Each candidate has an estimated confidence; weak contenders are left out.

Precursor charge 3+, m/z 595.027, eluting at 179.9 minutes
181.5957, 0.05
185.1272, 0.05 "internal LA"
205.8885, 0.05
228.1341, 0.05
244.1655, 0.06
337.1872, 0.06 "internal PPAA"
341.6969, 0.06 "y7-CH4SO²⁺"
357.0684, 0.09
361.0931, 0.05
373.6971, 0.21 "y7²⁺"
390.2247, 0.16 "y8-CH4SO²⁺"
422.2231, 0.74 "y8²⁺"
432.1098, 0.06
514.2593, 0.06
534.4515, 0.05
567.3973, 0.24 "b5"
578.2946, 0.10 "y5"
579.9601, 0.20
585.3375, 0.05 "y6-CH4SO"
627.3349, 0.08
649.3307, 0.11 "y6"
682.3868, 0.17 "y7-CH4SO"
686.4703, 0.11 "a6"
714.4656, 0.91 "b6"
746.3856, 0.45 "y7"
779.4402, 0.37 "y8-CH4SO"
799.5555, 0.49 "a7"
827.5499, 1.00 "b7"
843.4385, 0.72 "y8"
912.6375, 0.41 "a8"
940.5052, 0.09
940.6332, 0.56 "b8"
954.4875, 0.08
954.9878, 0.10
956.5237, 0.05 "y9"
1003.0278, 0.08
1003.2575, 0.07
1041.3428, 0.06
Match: RLILAFILPPAAVM(+15.99)NK
Conf.: 90%
Formula: C84H143N21O19S
Calculated monoisotopic mass: 1782.0590 Da
Intensity explained: 85%
Cleavages seen: 7 of 15
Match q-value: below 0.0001
Source protein: Ric1 protein (CT0081, Q8KG87)
Position in protein: 5-20
Taxon: Chlorobaculum tepidum
Order not fixed by the main ion series: R1-A5, A12-K16

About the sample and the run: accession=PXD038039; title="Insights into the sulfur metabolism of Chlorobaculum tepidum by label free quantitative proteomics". The sample was prepared from Chlorobaculum tepidum TLS. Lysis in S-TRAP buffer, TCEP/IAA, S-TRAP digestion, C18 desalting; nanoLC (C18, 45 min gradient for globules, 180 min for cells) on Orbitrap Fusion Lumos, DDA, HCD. Digestion of the proteins employed trypsin. The peptide ions were fragmented by HCD.